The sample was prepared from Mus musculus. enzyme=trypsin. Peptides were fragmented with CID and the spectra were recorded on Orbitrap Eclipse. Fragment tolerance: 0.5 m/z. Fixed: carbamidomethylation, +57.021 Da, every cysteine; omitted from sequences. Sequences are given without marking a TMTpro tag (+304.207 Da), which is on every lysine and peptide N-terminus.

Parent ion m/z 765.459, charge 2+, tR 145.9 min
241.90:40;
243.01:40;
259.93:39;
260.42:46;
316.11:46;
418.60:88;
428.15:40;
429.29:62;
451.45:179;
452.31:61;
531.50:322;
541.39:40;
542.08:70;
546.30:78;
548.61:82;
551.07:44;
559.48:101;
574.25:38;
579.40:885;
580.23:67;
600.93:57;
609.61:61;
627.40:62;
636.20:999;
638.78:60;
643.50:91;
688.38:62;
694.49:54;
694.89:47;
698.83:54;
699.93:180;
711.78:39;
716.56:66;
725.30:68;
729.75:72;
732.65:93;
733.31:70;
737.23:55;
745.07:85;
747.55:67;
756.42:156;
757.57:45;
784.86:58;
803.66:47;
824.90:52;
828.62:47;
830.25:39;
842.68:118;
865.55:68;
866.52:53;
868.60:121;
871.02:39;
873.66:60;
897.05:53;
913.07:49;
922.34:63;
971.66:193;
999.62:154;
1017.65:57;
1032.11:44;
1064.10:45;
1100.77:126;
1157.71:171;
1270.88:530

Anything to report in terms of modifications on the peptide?
None to report.

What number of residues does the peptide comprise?
It contains 11 residues.

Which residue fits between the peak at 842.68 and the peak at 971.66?
Peak-to-peak difference 128.98; matches glutamate (E), residue mass 129.04.

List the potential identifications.
IIPTLEEGLQL
Est. probability: 99%

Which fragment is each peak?
531.50: b2, 541.39: y5-H2O, 559.48: y5, 688.38: y6, 756.42: precursor-H2O^2, 842.68: b5, 971.66: b6, 999.62: y9, 1100.77: b7, 1157.71: b8, 1270.88: b9

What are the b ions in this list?
b2, b5, b6, b7, b8 and b9.

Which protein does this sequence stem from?
Heterogeneous nuclear ribonucleoprotein K (Hnrnpk, P61979), residues 104 to 114.